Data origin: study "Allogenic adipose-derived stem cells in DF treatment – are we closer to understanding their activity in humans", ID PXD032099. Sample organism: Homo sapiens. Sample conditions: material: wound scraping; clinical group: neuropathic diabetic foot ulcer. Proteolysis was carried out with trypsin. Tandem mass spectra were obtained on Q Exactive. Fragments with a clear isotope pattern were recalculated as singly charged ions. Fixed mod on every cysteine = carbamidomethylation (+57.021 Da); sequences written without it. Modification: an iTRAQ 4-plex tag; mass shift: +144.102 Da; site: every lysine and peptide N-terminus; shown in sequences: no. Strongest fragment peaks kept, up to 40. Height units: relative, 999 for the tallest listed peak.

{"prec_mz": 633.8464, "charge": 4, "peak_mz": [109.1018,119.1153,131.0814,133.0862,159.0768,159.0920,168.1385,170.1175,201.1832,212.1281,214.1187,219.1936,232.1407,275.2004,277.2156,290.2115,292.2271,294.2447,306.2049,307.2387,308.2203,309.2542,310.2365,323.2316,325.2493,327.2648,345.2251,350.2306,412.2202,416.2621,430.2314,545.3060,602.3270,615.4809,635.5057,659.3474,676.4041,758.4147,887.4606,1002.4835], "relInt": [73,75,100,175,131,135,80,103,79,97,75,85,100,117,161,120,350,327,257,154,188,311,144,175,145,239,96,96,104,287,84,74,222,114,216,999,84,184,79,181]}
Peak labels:
internal-AAA: 214.1187
y2: 232.1407
y3: 345.2251
internal-TQSL: 430.2314
b5: 602.3270
b6: 659.3474
Call: DLSAAGIGLLAAATQSLSM[Oxidation]PASLGR with an M+1 precursor
Confidence in the match: 0.35
Other possibilities: DLSAAGIGLLAAATQ[Deamidated]SLSM[Oxidation]PASLGR, 0.15; MGPLQGDGGPALGGADVAPRLSPVR, 0.05; something else, 0.45
Observed mass: 2531.356 Da (M+1 peak)